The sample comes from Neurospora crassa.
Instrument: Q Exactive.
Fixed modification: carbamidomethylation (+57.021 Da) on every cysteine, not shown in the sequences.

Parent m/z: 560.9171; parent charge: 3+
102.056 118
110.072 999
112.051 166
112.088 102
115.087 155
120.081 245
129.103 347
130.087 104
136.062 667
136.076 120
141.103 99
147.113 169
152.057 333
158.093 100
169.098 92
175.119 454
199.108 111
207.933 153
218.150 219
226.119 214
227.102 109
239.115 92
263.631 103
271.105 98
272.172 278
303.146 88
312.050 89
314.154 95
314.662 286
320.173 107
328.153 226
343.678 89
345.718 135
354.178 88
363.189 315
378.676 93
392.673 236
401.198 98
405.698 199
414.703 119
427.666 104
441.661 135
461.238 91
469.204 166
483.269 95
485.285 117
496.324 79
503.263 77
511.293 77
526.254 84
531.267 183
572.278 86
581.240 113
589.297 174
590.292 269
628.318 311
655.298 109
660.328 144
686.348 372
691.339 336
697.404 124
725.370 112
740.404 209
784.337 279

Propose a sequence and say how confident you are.
YRHS[Phospho]EEIPQQDAK (confidence 0.99)

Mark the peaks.
y1 = 147.11, y2 = 218.15, y4 = 461.24, y5 = 589.30, y6 = 686.35, y6²⁺ = 343.68, b2 = 320.17, b6²⁺ = 441.66, y1-H2O = 129.10, y1-NH3 = 130.09, b2-NH3 = 303.15, b4-H3PO4 = 526.25, b4-H3PO4²⁺ = 263.63, b5-H3PO4 = 655.30, b5-H3PO4²⁺ = 328.15, b6-H3PO4 = 784.34, b6-H3PO4²⁺ = 392.67, internal-PQQ = 354.18, internal-PQQD = 469.20, imm E = 102.06, imm H = 110.07, imm R-NH3 = 112.09, imm Y = 136.08

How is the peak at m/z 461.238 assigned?
Assignment for m/z 461.238: y4, i.e. the last 4 residues (QDAK), charge 1+.